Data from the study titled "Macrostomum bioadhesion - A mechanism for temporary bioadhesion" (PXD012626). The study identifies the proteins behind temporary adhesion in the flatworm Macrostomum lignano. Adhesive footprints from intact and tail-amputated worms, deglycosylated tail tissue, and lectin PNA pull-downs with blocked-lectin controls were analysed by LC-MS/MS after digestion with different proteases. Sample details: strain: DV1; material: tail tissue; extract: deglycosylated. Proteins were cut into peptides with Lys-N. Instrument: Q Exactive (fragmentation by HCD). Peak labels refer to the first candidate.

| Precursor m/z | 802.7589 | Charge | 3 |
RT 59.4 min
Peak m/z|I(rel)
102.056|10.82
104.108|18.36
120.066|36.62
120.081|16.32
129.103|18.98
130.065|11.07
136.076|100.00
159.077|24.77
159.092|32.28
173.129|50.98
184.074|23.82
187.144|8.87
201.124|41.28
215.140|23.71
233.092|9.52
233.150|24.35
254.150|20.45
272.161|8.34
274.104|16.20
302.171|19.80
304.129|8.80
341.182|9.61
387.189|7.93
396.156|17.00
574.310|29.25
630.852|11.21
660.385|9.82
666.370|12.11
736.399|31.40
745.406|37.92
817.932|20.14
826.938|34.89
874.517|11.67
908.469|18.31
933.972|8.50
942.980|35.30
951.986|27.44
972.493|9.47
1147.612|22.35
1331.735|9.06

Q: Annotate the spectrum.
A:
120.07 y_1
233.15 y_2
660.39 b_5
874.52 b_7
1147.61 b_10
574.31 b_10^2+
630.85 b_11^2+
1331.74 b_12
666.37 b_12^2+
745.41 b_14^2+
826.94 b_15^2+
908.47 b_16^2+
951.99 b_17^2+
102.06 y_1-H2O
215.14 y_2-H2O
302.17 y_3-H2O
817.93 b_15-H2O^2+
942.98 b_17-H2O^2+
159.08 int(TG)
173.13 int(SL-CO)
201.12 int(SL)
254.15 int(LTG-H2O)
272.16 int(LTG)
274.10 int(TGD)
387.19 int(LTGD)
120.08 F immonium
136.08 Y immonium

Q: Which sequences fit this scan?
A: KRVFETLTGDLAGTYYSLASLT
How sure: 0.99

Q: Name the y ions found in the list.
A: y1 and y2.

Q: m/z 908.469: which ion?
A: The ion b_16^2+ accounts for m/z 908.469: the first 16 residues (KRVFETLTGDLAGTYY), charge 2+.